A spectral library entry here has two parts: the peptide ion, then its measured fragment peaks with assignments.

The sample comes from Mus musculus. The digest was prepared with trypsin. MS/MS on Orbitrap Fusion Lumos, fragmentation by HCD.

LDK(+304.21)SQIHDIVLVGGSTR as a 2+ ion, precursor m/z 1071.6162
100.86; 3
102.90; 3
111.68; 3
135.59; 3
140.20; 4
141.58; 3
144.04; 3
145.08; 4
152.16; 3
155.18; 3
175.12; 8 y1
178.26; 100
190.34; 4
194.22; 4
207.48; 4
223.13; 4
229.75; 5
230.17; 10
270.95; 5
307.58; 4
385.95; 4
400.07; 4
420.22; 7 y4
451.32; 4
477.24; 19 y5
519.35; 5
538.21; 5
621.34; 10 b8^2
677.89; 6 b9^2
689.39; 10 y7
727.42; 6 b10^2
876.51; 7 b5
901.55; 35 y9
957.56; 18 y15^2
989.59; 6 b6
1016.57; 11 y10
1053.42; 8
1062.60; 6 p-H2O^2
1126.65; 6 b7
1153.63; 17 y11
1241.68; 18 b8
1266.71; 11 y12
1481.81; 7 y14
1985.09; 13
Certainty: 0.99

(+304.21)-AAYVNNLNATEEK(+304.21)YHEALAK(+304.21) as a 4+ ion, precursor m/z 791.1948
110.07; 12 Imm-H
120.08; 8
136.08; 39 Imm-Y
175.12; 19
178.05; 9
178.26; 100
210.03; 24
229.09; 12 NN internal
230.17; 36
232.18; 9
305.21; 25 cleaved tag
323.23; 10
348.26; 8 a1
376.25; 17 b1
388.29; 17
447.26; 9
447.29; 35 b2
451.32; 78 y1
460.74; 8
469.26; 22
486.79; 11 y6^2
521.29; 24
522.36; 33 y2
526.18; 9
564.40; 15
610.35; 90 b3
635.44; 28 y3
640.38; 8
644.37; 22
654.37; 13
685.43; 15
706.48; 25 y4
709.42; 60 b4
710.92; 11
722.48; 7
737.41; 22
770.74; 7
785.34; 11
807.44; 8
809.51; 8
823.46; 27 b5
827.97; 7
835.52; 21 y5
843.10; 12 b17^3
881.44; 8
892.51; 8
913.52; 8 y10^2
937.50; 28 b6
955.51; 8
964.03; 8
964.54; 11
972.57; 13 y6
995.88; 10
996.87; 9
999.56; 11 y12^2
1001.54; 9
1002.55; 15
1056.58; 22 y13^2
1060.57; 16
1061.57; 55
1109.07; 7
1424.72; 8
1425.73; 14
1427.72; 16
Certainty: 0.99

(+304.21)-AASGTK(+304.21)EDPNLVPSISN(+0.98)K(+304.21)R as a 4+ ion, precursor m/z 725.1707
175.12; 17 y1
178.26; 7
178.27; 6
212.10; 15 PN internal
230.17; 24
248.19; 7
304.21; 87 y2^2
319.19; 10
321.24; 8
322.24; 37
325.19; 17 PNL internal
361.73; 10 y3^2
376.25; 11 b1
388.29; 5
424.26; 6 PNLV internal
447.29; 13 b2
452.30; 9
525.30; 7
534.32; 6 b3
553.83; 25 y7^2
562.85; 8 b6^2
594.32; 7
607.42; 43 y2
612.33; 32
627.37; 13 b7^2
684.38; 6
684.89; 100 b8^2
697.43; 14
707.40; 9
716.87; 9
720.92; 5 p-NH3^4
721.17; 7 p-NH3^4 isotope
722.45; 6 y3
765.45; 44 y11^2
790.43; 29 b10^2
832.98; 6
846.97; 23 b11^2
896.51; 19 b12^2
909.18; 8
913.18; 6
913.51; 21
950.53; 5
951.54; 5
952.53; 5
993.52; 5
1089.63; 9 y7-NH3
1106.65; 68 y7
1129.52; 70
1130.54; 6
1131.55; 21
1202.55; 19
1205.72; 6 y8
1208.62; 7
1210.64; 6
1211.64; 9
1212.64; 12
1213.65; 15
1220.58; 8
1292.21; 5
1294.22; 7
1369.76; 6
1374.79; 7
1375.78; 7
1529.90; 9 y11
Certainty: 0.99